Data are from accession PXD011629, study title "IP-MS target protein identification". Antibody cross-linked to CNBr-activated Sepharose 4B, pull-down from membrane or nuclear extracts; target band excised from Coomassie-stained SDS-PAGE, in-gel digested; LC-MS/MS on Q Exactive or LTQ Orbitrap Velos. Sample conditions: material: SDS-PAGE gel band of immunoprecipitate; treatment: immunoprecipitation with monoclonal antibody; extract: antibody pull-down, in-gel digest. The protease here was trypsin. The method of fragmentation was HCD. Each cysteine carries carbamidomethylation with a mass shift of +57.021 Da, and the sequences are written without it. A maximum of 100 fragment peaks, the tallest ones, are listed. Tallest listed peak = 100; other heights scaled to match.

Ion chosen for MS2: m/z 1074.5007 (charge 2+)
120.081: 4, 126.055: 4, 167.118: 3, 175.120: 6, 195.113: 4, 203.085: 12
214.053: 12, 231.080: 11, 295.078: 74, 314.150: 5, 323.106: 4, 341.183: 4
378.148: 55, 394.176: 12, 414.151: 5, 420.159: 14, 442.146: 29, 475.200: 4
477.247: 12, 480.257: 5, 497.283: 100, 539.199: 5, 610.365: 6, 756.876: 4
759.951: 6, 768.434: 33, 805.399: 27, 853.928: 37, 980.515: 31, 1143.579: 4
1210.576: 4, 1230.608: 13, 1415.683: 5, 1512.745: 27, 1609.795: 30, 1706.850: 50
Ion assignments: 120.081 immonium F, 167.118 int. PP-CO, 175.120 y1, 195.113 int. PP, 231.080 b2-CH4SO, 295.078 b2, 378.148 b3-CH4SO, 414.151 a3, 442.146 b3, 475.200 b4-CH4SO, 477.247 int. PPPGQ, 480.257 y4-NH3, 497.283 y4, 539.199 b4, 610.365 y5, 756.876 y14 2+, 768.434 y7, 805.399 y15 2+, 853.928 y16 2+, 980.515 y9, 1143.579 y10, 1230.608 y11, 1415.683 y13, 1512.745 y14, 1609.795 y15, 1706.850 y16
Possible sequences:
- M[+15.9949]M[+15.9949]FPPPGQSYPDSALPPQR (prob. 0.99)
PTMs: oxidation on M1 and oxidation on M2
Elemental formula: C95H142N24O29S2
Calculated monoisotopic mass: 2146.9816 Da
Intensity explained: 88%
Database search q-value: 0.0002
Order not shown by the fragments: G7-Q8, P11-D12, S13-A14, P16-Q18